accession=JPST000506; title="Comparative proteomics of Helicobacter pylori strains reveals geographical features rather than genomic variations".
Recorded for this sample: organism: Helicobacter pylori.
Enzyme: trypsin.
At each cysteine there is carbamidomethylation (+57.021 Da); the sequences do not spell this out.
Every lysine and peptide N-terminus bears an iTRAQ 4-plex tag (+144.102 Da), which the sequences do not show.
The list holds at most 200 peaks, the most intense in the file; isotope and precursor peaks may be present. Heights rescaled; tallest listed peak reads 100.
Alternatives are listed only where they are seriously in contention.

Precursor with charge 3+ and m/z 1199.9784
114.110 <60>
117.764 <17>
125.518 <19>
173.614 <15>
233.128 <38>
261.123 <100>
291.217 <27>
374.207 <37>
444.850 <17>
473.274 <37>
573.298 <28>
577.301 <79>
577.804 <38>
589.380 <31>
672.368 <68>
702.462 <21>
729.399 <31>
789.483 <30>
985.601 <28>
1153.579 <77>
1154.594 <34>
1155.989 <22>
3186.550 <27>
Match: GIEEVGPNNVPYIVATITSNSAGGQPVSLANLK
ID confidence: highly likely, 90%
Share of listed intensity explained: 70%; Observed mass: 3596.913 Da; Order taken from the database: G1-E4, P7-V10, P11-Q25, P26-V27, A30-L32
Fragment assignments: 114.11 -> tag reporter, 233.13 -> internal PY-28, 261.12 -> internal PY, 291.22 -> y1, 374.21 -> internal PYI, 473.27 -> internal VPYI, 573.30 -> b4, 589.38 -> y4, 672.37 -> b5, 702.46 -> y5, 729.40 -> b6, 789.48 -> y6, 985.60 -> y8, 1153.58 -> b10